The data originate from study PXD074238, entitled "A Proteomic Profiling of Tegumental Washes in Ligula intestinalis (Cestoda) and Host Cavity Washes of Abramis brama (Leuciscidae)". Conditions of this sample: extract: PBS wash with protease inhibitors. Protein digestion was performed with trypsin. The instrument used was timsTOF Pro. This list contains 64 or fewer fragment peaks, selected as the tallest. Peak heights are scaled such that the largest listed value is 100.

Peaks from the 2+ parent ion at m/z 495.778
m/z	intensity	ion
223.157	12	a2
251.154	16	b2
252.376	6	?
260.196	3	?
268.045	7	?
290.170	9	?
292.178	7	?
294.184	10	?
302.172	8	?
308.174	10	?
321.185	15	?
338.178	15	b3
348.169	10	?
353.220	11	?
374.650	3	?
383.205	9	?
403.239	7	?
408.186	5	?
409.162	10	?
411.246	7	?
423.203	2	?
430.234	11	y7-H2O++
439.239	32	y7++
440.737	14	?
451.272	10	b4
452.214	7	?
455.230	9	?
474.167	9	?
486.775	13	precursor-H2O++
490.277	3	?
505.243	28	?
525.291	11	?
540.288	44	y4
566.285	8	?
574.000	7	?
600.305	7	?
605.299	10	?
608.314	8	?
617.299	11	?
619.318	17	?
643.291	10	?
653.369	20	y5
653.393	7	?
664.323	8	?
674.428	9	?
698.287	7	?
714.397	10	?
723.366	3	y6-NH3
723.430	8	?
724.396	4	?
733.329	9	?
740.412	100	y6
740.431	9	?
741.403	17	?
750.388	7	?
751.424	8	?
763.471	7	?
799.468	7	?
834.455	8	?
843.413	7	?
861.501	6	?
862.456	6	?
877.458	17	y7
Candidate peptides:
#1 LHSIHLDR 0.80
#2 something else 0.20